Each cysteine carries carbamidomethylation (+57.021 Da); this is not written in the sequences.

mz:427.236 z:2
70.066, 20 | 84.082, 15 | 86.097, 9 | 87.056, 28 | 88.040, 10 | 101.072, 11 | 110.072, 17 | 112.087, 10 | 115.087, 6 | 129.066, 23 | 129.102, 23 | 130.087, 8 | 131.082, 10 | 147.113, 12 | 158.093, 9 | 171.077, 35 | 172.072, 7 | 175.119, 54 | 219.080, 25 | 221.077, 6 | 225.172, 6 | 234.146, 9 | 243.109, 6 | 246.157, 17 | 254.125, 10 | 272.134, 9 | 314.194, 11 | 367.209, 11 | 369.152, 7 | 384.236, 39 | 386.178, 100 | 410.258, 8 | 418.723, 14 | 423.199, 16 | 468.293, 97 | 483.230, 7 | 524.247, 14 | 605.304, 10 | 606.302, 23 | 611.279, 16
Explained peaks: 175.119 = y1 +R, 468.293 = y4 +PPV, 386.178 = b3 +NRD, 483.230 = b4 +P, 158.093 = y1-NH3, 254.125 = b2-NH3, 369.152 = b3-NH3, 87.056 = a1, 418.723 = prec-NH3++, 272.134 = internal RD, 70.066 = imm(P), 88.040 = imm(D), 112.087 = imm(R-NH3)
Putative peptide: NRDPPVR (80%); other (20%)
Neutral mass: 852.457 Da

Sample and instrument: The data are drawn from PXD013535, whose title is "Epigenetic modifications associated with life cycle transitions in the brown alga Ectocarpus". Organism of origin: Ectocarpus siliculosus. Recorded for this sample: strain: Ec32; material: histones from isolated nuclei; extract: acid-extracted histones, SDS-PAGE gel band, protease digest. Protease: trypsin. The fragmentation method was HCD, and the measurements were made on Q Exactive HF-X.